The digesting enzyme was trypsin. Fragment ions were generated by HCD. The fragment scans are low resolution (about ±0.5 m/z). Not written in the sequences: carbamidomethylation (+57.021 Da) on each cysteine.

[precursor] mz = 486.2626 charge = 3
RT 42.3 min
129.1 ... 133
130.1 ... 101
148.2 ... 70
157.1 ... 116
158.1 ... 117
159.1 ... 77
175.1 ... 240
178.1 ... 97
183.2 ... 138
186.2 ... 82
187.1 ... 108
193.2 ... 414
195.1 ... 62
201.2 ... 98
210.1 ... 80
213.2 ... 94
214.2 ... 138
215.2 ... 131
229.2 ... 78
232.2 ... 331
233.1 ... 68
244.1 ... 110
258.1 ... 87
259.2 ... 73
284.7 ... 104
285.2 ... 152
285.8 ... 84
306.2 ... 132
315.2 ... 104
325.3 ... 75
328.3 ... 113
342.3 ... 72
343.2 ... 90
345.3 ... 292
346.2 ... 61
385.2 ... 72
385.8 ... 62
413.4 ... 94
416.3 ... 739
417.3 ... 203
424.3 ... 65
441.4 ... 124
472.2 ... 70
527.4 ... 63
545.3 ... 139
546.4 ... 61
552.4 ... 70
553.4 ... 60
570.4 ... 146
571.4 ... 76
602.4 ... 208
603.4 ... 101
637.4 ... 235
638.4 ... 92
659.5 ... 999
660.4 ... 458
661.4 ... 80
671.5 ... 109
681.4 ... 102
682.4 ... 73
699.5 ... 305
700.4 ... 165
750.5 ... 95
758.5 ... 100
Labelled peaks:
y7 659.5
y4 416.3
y7 iso1 660.4
y2 232.2
b6 699.5
y3 345.3
y1 175.1
y6 602.4
y4 iso1 417.3
b6 iso1 700.4
b5 570.4
y5 545.3
y2-H2O 214.2
b4 441.4
y1-NH3 158.1
y1-H2O 157.1
y3-NH3 328.3
b6-H2O 681.4
y6 iso1 603.4
y8 758.5
b3-NH3 325.3
b3 342.3
b5-H2O 552.4
b4-NH3 424.3
y5-H2O 527.4
y5 iso1 546.4
Candidate: KVNVEEVGGEALGR
How sure: very high, 99%
Could also be: none
Elemental formula: C61H105N19O22; Intensity explained: 58%; Termini: one end was not made by the enzyme; Residues the ladder does not order: K1-N3